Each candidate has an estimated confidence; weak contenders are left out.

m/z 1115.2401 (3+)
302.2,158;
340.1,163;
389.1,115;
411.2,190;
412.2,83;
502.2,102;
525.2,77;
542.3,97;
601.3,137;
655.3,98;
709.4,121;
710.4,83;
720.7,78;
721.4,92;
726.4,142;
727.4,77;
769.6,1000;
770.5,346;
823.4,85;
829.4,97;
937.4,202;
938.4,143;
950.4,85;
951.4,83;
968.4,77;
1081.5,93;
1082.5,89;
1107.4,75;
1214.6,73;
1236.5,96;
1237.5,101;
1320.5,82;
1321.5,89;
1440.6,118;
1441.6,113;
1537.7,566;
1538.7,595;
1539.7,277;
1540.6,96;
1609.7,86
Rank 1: unassigned
Observed mass: 3342.698 Da

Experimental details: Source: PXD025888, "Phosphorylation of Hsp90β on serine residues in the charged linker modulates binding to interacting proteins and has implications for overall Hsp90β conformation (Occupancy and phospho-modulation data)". The sample was obtained from Homo sapiens. MS/MS acquired on Orbitrap Fusion. The fragment scans are low resolution (about ±0.5 m/z).